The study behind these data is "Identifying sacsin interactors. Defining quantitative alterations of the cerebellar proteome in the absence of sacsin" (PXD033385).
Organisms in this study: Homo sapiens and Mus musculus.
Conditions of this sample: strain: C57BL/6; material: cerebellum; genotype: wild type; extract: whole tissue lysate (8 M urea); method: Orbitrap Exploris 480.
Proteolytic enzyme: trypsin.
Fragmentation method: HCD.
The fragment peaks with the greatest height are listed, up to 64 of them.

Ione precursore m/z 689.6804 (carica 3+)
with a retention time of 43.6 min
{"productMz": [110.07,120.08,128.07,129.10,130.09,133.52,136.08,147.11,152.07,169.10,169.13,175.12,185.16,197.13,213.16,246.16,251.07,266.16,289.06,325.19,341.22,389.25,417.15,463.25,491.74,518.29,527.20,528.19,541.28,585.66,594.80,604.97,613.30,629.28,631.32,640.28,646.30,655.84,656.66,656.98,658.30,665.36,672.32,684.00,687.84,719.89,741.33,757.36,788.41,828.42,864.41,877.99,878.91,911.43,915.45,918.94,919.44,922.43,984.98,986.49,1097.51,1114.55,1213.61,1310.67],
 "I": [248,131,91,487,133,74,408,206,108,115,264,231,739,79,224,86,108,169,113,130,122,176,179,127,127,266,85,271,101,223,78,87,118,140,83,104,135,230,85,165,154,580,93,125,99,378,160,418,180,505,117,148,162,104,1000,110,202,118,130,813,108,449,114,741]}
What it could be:
1. VLQC[Trioxidation]HKPVQASYFETLR [highly likely]
PTMs: trioxidation on C4 | Formula: C91H143N25O28S | Neutral mass: 2066.019 Da | Order not fixed by the main ion series: T15-L16
Ion assignments: y1 (175.12), y3 (389.25), y4 (518.29), y5 (665.36), y6 (828.42), y7 (915.45), y8 (986.49), y9 (1114.55), y10 (1213.61), y11 (1310.67), y11(2+) (655.84), y12(2+) (719.89), y13(2+) (788.41), y16(3+) (656.66), b2 (213.16), b3 (341.22), b5 (629.28), b6 (757.36), b9(2+) (541.28), y9-17 (1097.51), y15-18(2+) (918.94), y15-17(2+) (919.44), a2 (185.16), precursor-17(3+) (684.00), int(PV-28) (169.13), int(PV) (197.13), int(HK) (266.16), int(C[Trioxidation]H) (289.06), int(PVQ) (325.19), int(C[Trioxidation]HK) (417.15), imm. H (110.07), imm. F (120.08), imm. Y (136.08)